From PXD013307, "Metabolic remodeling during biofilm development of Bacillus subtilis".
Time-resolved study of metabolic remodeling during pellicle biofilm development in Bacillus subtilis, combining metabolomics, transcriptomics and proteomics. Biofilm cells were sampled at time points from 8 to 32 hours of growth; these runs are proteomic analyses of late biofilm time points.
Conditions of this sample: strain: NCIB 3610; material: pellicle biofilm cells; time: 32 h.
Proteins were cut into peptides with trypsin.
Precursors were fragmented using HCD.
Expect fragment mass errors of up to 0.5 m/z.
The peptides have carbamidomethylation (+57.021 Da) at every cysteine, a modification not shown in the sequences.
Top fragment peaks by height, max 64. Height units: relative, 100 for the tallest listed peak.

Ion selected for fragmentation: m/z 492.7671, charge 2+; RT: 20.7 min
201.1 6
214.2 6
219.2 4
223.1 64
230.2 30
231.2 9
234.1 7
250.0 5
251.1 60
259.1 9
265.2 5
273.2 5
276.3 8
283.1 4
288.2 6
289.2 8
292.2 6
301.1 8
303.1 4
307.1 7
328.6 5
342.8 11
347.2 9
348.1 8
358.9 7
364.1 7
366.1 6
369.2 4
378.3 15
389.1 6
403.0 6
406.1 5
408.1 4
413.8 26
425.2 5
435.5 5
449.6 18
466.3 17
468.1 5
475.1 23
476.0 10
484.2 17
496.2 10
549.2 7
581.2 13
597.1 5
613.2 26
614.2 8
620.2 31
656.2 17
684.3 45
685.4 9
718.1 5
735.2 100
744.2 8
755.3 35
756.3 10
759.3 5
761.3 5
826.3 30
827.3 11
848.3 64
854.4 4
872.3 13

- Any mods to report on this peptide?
  No.

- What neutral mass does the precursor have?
  By the relation M = (m/z − 1.00728) × 2, M is 983.520 Da.

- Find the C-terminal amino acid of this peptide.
  The residue is arginine (R).

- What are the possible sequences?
  SAAAAFYKR - confident, 99%

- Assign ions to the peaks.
  b3 at 230.2, b4-H2O at 283.1, b4 at 301.1, y2 at 303.1, y4^2 at 307.1, y5^2 at 342.8, y6^2 at 378.3, y7^2 at 413.8, y3 at 466.3, y4 at 613.2, y4 13C at 614.2, y5 at 684.3, y5 13C at 685.4, y6 at 755.3, y6 13C at 756.3, y7 at 826.3, y7 13C at 827.3

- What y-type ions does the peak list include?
  y2, y3, y4, y5, y6 and y7.

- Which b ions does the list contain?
  b3 and b4.

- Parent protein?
  L-glutamine--4-(methylsulfanyl)-2-oxobutanoate aminotransferase (mtnE, O31665), residues 77 to 85.